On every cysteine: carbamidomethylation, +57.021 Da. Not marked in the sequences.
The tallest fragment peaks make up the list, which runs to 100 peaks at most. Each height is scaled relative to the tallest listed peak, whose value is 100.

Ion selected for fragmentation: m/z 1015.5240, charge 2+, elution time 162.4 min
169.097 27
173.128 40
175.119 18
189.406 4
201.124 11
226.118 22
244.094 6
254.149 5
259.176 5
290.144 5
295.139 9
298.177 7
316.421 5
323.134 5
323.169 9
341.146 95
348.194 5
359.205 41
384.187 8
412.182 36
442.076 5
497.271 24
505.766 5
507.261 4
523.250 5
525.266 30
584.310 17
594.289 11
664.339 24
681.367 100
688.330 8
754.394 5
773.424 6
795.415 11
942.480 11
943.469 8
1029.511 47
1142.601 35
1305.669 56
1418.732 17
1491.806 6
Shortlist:
1. SLPAGDALYLSFNPPQPSR (confidence 0.99)
Mods: none | Chemical formula: C92H140N24O28 | Calculated monoisotopic mass: 2029.0269 Da | Precursor error: +3.2 ppm | Intensity explained: 85% | Backbone bonds with an ion: 12 of 18 | Protein's organism: Mus musculus | Neutral mass: 2029.033 Da
What each peak is: y(6) 681.367; int(PAGD) 341.146; y(11) 1305.669; y(9) 1029.511; y(3) 359.205; a(2) 173.128; int(PAGDA) 412.182; y(10) 1142.601; int(PAGDAL) 525.266; int(PA) 169.097; y(6)-NH3 664.339; int(PQ) 226.118; y(1) 175.119; y(5) 584.310; y(12) 1418.732; b(7)-H2O 594.289; y(8) 942.480; y(7) 795.415; b(2) 201.124; int(PPQ) 323.169; b(3) 298.177; int(AGD) 244.094; b(6)-H2O 523.250; int(ALY) 348.194

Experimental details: The analysed material came from Mus musculus. Anti-HA immunoprecipitation of Dp71 complexes from adult mouse brain tissue; LC-MS/MS on a Q Exactive. Enzymatic digestion was performed using trypsin. Acquisition: HCD on Q Exactive.